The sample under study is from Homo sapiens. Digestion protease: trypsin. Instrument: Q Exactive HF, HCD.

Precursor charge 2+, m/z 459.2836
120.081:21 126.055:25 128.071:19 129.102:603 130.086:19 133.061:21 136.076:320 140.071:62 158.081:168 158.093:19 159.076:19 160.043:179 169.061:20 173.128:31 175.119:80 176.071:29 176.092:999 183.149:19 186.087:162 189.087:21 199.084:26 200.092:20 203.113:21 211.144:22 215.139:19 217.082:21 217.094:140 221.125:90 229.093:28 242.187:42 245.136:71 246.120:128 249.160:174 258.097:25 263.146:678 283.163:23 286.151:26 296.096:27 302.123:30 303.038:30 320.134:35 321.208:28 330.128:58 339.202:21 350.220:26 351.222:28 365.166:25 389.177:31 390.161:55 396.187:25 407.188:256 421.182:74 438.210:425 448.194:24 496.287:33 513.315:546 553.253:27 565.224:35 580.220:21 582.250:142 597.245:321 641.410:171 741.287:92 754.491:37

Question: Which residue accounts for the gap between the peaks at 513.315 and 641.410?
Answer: Peak-to-peak difference 128.095; matches lysine (K), residue mass 128.095.

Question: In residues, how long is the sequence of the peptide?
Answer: It has 7 residues.

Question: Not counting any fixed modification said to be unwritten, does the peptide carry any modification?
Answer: No modifications to list.

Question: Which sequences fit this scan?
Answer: YLKPIQR
Conf.: probable, 95%

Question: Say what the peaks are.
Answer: {"y(1)": 175.119, "y(4)": 513.315, "y(5)": 641.410, "y(5)^2": 321.208, "y(6)": 754.491, "y(1)-NH3": 158.093, "y(2)-NH3": 286.151, "y(4)-NH3": 496.287, "a(2)": 249.160, "internal-PIQ": 339.202, "immonium Y": 136.076}

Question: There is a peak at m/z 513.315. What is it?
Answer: m/z 513.315 corresponds to y(4), i.e. the last 4 residues (PIQR), charge 1+.